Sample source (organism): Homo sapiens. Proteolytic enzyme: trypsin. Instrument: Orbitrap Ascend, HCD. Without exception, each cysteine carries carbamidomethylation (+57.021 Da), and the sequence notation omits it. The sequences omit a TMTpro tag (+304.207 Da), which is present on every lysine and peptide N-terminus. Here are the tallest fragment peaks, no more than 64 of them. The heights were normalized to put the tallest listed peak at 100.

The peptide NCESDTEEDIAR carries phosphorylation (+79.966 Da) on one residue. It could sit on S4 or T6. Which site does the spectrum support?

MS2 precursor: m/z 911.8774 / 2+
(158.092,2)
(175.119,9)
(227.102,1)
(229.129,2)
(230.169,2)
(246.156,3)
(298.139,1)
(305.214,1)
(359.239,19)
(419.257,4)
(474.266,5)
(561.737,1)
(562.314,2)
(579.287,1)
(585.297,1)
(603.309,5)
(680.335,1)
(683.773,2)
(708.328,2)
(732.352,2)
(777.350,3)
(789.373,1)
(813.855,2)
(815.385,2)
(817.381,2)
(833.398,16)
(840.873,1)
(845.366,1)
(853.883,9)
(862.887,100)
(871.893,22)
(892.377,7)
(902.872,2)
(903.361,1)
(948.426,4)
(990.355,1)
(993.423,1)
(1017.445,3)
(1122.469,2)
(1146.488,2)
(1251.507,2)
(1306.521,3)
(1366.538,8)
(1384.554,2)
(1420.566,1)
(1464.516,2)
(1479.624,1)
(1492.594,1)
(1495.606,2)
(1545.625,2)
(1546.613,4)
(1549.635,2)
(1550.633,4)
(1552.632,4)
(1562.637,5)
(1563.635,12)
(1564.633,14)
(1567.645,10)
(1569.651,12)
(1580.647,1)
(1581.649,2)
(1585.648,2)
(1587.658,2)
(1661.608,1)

S4 fits y(7) at 833.398, y(8) at 948.426 and b(5) at 990.355; the alternative, T6, fails to. NCES[+79.9663]DTEEDIAR, with S4 as the site.

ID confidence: high, 99%
Interpreted peaks: 158.092 = y(1)-NH3 | 175.119 = y(1) | 229.129 = y(2)-NH3 | 246.156 = y(2) | 305.214 = cleaved tag | 359.239 = y(3) | 419.257 = b(1) | 474.266 = y(4) | 579.287 = b(2) | 585.297 = y(5)-H2O | 603.309 = y(5) | 680.335 = a(3) | 708.328 = b(3) | 732.352 = y(6) | 777.350 = b(4)-H3PO4 | 815.385 = y(7)-H2O | 833.398 = y(7) | 862.887 = precursor-H3PO4(2+) | 892.377 = b(5)-H3PO4 | 902.872 = precursor-H2O(2+) | 903.361 = precursor-NH3(2+) | 948.426 = y(8) | 990.355 = b(5) | 993.423 = b(6)-H3PO4 | 1017.445 = y(9)-H3PO4 | 1122.469 = b(7)-H3PO4 | 1146.488 = y(10)-H3PO4 | 1251.507 = b(8)-H3PO4 | 1306.521 = y(11)-H3PO4 | 1366.538 = b(9)-H3PO4 | 1464.516 = b(9) | 1479.624 = b(10)-H3PO4